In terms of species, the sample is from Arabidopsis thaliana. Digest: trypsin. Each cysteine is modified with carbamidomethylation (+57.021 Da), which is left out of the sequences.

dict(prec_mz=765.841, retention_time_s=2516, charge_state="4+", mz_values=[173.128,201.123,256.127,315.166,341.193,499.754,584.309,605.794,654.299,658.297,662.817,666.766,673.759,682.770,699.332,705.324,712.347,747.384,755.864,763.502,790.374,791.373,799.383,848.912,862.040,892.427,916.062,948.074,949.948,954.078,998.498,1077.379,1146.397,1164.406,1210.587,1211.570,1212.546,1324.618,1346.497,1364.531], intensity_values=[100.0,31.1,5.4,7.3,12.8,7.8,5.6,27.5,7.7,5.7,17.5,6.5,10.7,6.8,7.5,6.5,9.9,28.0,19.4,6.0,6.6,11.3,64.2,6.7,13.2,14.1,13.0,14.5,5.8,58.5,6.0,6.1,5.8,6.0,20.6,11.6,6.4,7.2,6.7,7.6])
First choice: TVNYDSHDETDSVSSVNPDNGKDKDHGK
Assignment confidence: high, 99%
Theoretical neutral mass: 3059.3340 Da; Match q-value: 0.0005; Neutral mass: 3059.335 Da; Order taken from the database: T1-V2, Y4-T10, P18-D19, N20-K22, K24-D25, H26-K28
Ion assignments: 173.128 a2+; 201.123 b2+; 315.166 b3+; 341.193 y3+; 499.754 y9++; 584.309 y5+; 605.794 y11++; 654.299 y12-NH3++; 662.817 y12++; 673.759 b12-H2O++; 682.770 b12++; 699.332 y6+; 712.347 y13++; 755.864 y14++; 790.374 y15-H2O++; 799.383 y15++; 848.912 y16++; 892.427 y17++; 916.062 y25+++; 949.948 y18++; 954.078 y26+++; 998.498 y9+; 1210.587 y11+; 1324.618 y12+; 1346.497 b12-H2O+; 1364.531 b12+